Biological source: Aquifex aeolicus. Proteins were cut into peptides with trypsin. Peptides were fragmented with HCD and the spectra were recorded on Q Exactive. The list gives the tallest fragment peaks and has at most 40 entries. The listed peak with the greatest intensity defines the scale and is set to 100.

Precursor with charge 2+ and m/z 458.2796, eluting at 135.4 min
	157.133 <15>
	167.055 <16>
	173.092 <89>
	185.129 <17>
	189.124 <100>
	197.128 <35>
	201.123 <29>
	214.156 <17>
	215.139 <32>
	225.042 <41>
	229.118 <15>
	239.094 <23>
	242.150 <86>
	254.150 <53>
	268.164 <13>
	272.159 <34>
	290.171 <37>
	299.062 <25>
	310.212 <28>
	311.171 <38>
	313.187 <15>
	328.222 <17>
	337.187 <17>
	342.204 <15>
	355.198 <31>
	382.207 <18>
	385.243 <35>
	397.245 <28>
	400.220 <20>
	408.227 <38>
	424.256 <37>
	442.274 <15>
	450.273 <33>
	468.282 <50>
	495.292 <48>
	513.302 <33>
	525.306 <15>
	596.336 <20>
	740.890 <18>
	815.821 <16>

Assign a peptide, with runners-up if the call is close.
1. GAIASLITAV 0.99

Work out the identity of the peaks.
- 189.124: y2
- 290.171: y3
- 242.150: b3
- 313.187: b4
- 400.220: b5
- 513.302: b6
- 272.159: y3-H2O
- 385.243: y4-H2O
- 382.207: b5-H2O
- 495.292: b6-H2O
- 214.156: a3
- 310.212: int(LIT-H2O)
- 328.222: int(LIT)

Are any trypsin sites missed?
Missed sites: 0.

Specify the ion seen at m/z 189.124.
Peak at m/z 189.124, assigned y2: the last 2 residues (AV), charge 1+.

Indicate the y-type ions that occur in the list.
y2 and y3.